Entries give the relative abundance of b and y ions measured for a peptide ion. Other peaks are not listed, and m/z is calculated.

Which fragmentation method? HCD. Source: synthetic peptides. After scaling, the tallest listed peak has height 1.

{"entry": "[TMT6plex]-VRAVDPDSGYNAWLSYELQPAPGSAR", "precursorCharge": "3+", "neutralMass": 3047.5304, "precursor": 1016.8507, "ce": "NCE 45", "mz": [175.1190, 243.1735, 244.1348, 246.1561, 278.6920, 328.2263, 329.2386, 333.1881, 385.7397, 390.2096, 434.2661, 485.3397, 487.2623, 491.7796, 535.2956, 556.3768, 558.2994, 563.8063, 638.3200, 645.3380, 655.3522, 655.4453, 702.3595, 737.8781, 770.4722, 783.4108, 867.5250, 887.4597, 896.4948, 982.5519, 1025.5375, 1069.5840, 1126.6053, 1188.6007, 1275.6328, 1289.6687, 1388.7168, 1403.7117, 1474.7488], "intensity": [0.210, 0.050, 0.020, 0.040, 0.040, 0.030, 0.090, 0.040, 0.750, 0.040, 0.020, 0.080, 0.230, 0.170, 0.040, 0.050, 0.050, 0.140, 0.060, 0.090, 0.380, 0.040, 0.210, 0.060, 1.000, 0.050, 0.010, 0.010, 0.100, 0.120, 0.040, 0.010, 0.110, 0.050, 0.090, 0.020, 0.040, 0.020, 0.020], "ion": ["y_1", "b_2++", "y_5++", "y_2", "b_3++", "b_4++", "b_1", "y_3", "b_5++", "y_4", "b_6++", "b_2", "y_5", "b_7++", "b_8++", "b_3", "y_6", "b_9++", "y_12++", "b_10++", "y_7", "b_4", "b_11++", "b_12++", "b_5", "y_8", "b_6", "b_14++", "y_9", "b_7", "y_10", "b_8", "b_9", "y_11", "y_12", "b_10", "y_13", "b_11", "b_12"]}

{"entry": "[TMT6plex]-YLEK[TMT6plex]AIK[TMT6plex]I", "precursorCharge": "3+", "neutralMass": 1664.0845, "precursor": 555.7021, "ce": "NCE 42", "mz": [132.1019, 393.2336, 489.3598, 496.8127, 506.3176, 515.8730, 532.3312, 580.3943, 588.8733, 602.4438, 635.3602, 636.9364, 673.4810, 992.6181, 1063.6552], "intensity": [0.050, 1.000, 0.940, 0.410, 0.420, 0.430, 0.750, 0.470, 0.480, 0.450, 0.570, 0.660, 0.540, 0.100, 0.100], "ion": ["y_1", "b_1", "y_2", "b_4++", "b_2", "y_5++", "b_5++", "y_6++", "b_6++", "y_3", "b_3", "y_7++", "y_4", "b_4", "b_5"]}

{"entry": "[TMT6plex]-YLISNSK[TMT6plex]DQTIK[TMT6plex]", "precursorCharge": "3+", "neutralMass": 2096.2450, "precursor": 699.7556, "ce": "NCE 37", "mz": [376.2757, 393.2336, 489.3598, 506.3176, 590.4075, 595.8791, 619.4017, 632.8869, 639.3951, 690.4004, 696.4166, 706.4337, 718.4661, 739.9326, 754.4297, 796.4746, 804.9535, 820.4766, 833.4930, 853.0167, 861.4955, 907.5087, 1379.7935, 1478.8579], "intensity": [1.000, 0.930, 0.290, 0.800, 0.250, 0.090, 0.570, 0.160, 0.140, 0.970, 0.170, 0.120, 0.620, 0.510, 0.170, 0.580, 0.330, 0.120, 0.240, 0.560, 0.170, 0.070, 0.070, 0.050], "ion": ["y_1", "b_1", "y_2", "b_2", "y_3", "y_6++", "b_3", "b_7++", "y_7++", "b_8++", "y_8++", "b_4", "y_4", "y_9++", "b_9++", "y_10++", "b_10++", "b_5", "y_5", "y_11++", "b_11++", "b_6", "b_8", "y_9"]}